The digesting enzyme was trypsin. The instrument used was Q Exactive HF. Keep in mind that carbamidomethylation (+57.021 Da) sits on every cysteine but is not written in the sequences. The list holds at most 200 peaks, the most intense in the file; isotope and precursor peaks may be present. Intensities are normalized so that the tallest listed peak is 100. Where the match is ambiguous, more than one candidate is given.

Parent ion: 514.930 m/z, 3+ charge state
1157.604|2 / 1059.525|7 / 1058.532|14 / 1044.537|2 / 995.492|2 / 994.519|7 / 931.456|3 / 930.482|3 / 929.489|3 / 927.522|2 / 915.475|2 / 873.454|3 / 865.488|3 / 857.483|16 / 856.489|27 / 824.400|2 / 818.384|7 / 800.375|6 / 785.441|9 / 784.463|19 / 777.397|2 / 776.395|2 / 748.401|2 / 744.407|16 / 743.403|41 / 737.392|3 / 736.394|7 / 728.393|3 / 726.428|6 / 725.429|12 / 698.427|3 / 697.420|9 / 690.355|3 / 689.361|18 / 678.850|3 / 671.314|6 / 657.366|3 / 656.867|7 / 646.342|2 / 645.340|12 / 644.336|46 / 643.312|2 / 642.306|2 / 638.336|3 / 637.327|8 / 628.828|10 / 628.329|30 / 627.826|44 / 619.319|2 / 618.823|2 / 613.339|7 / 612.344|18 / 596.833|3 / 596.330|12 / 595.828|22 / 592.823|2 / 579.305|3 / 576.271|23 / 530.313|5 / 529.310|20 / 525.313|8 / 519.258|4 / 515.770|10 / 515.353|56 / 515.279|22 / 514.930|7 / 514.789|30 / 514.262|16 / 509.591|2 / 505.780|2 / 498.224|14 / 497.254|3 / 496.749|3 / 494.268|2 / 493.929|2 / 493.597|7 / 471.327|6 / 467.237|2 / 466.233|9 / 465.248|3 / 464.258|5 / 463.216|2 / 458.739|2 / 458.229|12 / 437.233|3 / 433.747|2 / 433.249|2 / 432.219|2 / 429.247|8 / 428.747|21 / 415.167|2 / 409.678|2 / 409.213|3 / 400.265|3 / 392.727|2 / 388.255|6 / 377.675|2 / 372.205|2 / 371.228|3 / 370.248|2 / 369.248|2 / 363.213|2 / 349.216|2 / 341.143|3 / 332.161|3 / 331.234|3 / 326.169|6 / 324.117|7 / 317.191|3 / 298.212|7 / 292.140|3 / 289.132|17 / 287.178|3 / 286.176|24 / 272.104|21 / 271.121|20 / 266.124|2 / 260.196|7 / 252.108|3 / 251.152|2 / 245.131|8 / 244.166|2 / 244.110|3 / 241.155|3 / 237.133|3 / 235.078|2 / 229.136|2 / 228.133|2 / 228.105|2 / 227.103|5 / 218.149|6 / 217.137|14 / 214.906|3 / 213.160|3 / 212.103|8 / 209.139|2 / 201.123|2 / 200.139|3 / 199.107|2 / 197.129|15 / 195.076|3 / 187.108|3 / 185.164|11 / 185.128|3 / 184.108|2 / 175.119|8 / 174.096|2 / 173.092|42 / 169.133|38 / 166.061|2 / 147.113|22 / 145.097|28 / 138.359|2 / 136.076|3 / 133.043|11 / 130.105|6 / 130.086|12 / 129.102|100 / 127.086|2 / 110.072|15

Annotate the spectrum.
y1-H2O	129.102
y11(2+)	627.826
y11(2+) isotope	628.329
y11-CH4SO(2+)	595.828
y1	147.113
b2-NH3	272.104
b2-H2O	271.121
y5	612.344
b2	289.132
imm H	110.072
y9	1058.532
y11-CH4SO(2+) isotope	596.330
y1-NH3	130.086
y6	725.429
a1	133.043
y11(2+) 2nd isotope	628.828
y4	525.313
parent(3+)	514.930
parent-CH4SO(3+)	493.597
y2	260.196
internal PVE	326.169
b6	671.314
y3	388.255
y1-H2O isotope	130.105
y6 isotope	726.428
y10(2+)	579.305
y11-CH4SO(2+) 2nd isotope	596.833
y8-CH4SO	865.488
y3-NH3	371.228
y8(2+)	465.248
y8	929.489
b7(2+)	409.678
y11-H2O(2+)	618.823
b11(2+)	642.306
y6(2+)	363.213
parent-CH4SO(3+) isotope	493.929
y8-CH4SO(2+)	433.249
parent-CH4SO(3+) 2nd isotope	494.268
y10	1157.604
internal PVEGM[Oxidation]L	643.312
y11-H2O(2+) isotope	619.319
y8-CH4SO(2+) isotope	433.747

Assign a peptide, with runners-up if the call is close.
CKPVEGM[Oxidation]LSHQLK (0.99)
Another precursor seems to contribute: TALVDERPK, charge 2, m/z 514.79; its peaks: b2 173.092, y2 244.166, b3 286.176, y3 400.265, y4 529.310, y5 644.336, y6 743.403, y7 856.489, y8 927.522